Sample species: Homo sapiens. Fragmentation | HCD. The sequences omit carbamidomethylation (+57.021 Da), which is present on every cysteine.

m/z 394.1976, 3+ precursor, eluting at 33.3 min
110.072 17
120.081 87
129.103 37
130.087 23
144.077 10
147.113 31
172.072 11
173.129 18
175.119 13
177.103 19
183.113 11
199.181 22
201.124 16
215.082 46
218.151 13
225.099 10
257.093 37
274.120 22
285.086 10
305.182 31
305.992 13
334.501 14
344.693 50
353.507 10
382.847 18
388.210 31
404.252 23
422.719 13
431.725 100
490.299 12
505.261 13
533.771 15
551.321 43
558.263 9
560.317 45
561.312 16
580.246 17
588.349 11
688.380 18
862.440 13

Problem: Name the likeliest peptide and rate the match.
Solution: NGFSSHFVSAK, secure, 99%

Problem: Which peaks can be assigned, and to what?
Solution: 110.072 imm. H, 120.081 imm. F, 129.103 y_1-H2O, 130.087 y_1-NH3, 144.077 a_2, 147.113 y_1, 172.072 b_2, 201.124 y_2-NH3, 218.151 y_2, 225.099 internal SH, 305.182 y_3, 344.693 y_6^2, 388.210 y_7^2, 404.252 y_4, 422.719 y_8-H2O^2, 431.725 y_8^2, 505.261 y_9^2, 533.771 y_10^2, 551.321 y_5, 688.380 y_6, 862.440 y_8

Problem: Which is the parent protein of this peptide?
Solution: Ras-related protein Rab-28 (RAB28, P51157), residues 151 to 161.

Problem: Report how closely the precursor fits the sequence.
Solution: Calc. m/z 394.1964, error +3.1 ppm.